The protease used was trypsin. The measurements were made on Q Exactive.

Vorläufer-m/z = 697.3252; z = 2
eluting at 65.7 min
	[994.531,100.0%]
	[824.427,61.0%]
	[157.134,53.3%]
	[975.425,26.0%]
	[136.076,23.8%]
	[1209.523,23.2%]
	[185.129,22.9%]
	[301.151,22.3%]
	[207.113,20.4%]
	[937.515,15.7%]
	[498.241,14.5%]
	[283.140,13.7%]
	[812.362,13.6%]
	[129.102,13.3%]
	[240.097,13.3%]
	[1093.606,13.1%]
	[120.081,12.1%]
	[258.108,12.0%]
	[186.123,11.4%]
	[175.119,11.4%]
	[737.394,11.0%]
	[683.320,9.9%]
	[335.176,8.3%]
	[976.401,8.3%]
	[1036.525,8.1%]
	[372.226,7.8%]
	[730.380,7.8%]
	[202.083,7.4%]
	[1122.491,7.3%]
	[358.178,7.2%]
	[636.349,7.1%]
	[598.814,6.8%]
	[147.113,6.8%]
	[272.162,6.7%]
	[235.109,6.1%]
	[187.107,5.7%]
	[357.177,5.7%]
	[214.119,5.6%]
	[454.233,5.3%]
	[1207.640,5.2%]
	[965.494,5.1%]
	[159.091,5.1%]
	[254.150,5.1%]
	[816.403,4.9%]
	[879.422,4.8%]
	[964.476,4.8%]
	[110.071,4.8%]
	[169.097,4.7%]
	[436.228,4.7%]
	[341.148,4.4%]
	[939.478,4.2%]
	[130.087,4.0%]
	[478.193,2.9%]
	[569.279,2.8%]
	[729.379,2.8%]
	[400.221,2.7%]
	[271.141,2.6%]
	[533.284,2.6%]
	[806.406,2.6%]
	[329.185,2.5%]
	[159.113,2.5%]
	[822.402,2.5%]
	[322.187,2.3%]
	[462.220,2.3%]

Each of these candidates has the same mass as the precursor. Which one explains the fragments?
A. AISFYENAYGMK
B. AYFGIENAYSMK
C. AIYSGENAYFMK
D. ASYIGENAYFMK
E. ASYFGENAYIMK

Answer: A

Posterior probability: 99%
Labelled peaks:
immonium F	120.081
y1-H2O	129.102
y1-NH3	130.087
immonium Y	136.076
y1	147.113
a2	157.134
b2	185.129
b3-H2O	254.150
b3	272.162
y3	335.176
internal-YENA	478.193
y4	498.241
y5	569.279
y6	683.320
y7	812.362
y8	975.425
y9	1122.491
y10	1209.523
Probably mixed in: VSNVGISTSLNFR, 2+, precursor 697.38. Ions: y1 175.119, b2 187.107, b3 301.151, y2 322.187, b4 400.221, y3 436.228, y5 636.349, y6 737.394, y7 824.427, y8 937.515, y9 994.531, y10 1093.606, y11 1207.640